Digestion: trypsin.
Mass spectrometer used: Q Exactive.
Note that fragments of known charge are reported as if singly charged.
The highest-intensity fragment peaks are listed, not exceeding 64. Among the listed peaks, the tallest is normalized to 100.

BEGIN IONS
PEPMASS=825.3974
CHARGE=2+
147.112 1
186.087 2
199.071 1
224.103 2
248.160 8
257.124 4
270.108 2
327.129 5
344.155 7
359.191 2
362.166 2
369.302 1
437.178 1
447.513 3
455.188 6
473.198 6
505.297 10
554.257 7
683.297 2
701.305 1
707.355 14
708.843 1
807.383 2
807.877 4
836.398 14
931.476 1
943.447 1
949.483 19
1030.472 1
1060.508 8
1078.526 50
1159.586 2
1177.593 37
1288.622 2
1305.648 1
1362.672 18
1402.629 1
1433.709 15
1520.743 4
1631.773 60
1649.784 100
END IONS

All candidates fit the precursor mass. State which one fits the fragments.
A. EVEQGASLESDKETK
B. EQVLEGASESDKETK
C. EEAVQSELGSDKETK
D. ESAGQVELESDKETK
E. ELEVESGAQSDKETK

D
Matched b and y ions stand at 11 for A, 9 for B, 8 for C, 16 for D and 8 for E.

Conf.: 99%
Annotation:
147.112,y1
248.160,y2
505.297,y4
707.355,y6
836.398,y7
949.483,y8
1078.526,y9
1177.593,y10
1305.648,y11
1362.672,y12
1433.709,y13
1520.743,y14
473.198,b5
701.305,b7
1030.472,b10
1402.629,b13
359.191,y3-H2O
931.476,y8-H2O
1060.508,y9-H2O
1159.586,y10-H2O
1288.622,y11-NH3
708.843,y13-NH3++
199.071,b2-H2O
270.108,b3-H2O
327.129,b4-H2O
455.188,b5-H2O
554.257,b6-H2O
683.297,b7-H2O
1649.784,parent
186.087,int. GQ
257.124,int. AGQ
344.155,int. SAGQ